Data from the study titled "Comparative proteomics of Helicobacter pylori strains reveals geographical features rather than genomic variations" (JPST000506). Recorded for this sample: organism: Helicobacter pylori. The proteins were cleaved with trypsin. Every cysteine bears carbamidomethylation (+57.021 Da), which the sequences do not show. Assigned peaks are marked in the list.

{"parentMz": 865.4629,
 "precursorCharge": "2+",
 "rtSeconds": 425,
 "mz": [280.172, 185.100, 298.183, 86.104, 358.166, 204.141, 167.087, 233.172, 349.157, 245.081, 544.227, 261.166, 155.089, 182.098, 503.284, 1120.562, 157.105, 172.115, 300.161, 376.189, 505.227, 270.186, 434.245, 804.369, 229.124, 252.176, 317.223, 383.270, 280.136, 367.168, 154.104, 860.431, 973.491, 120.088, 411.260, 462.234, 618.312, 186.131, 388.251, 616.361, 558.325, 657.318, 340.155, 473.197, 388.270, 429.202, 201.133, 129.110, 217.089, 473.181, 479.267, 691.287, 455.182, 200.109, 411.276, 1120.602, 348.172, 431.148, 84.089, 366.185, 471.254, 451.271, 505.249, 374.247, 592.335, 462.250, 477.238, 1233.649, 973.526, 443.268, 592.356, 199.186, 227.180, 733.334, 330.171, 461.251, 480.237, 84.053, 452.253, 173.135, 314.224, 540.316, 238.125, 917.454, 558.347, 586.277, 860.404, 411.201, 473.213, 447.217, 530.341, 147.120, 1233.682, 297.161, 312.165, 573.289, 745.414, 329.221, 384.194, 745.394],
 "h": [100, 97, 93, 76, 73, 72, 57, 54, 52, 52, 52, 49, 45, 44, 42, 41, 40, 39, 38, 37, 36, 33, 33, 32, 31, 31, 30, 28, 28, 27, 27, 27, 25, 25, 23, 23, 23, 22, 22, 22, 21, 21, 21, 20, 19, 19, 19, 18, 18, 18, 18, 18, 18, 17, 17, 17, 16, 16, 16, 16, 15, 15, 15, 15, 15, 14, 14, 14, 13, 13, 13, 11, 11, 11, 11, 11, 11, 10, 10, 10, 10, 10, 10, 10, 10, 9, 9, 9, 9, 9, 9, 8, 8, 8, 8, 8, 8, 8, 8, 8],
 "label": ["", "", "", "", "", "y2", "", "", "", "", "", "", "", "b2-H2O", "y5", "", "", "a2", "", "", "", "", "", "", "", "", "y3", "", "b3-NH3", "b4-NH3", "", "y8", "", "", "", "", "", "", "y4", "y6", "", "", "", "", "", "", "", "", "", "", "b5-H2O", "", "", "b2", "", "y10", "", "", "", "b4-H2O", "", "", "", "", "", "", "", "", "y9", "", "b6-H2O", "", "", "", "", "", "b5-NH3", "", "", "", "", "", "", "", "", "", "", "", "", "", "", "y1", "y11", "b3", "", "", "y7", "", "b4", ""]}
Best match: QAPSIIFIDEIDAIGK
Est. probability: 99%
Also possible: none in contention
Modified residues: none | Theoretical neutral mass: 1728.9298 Da | Error: -10.7 ppm | Source protein: ATP-dependent zinc metalloprotease FtsH (ftsH, P71408) | Organism: Helicobacter pylori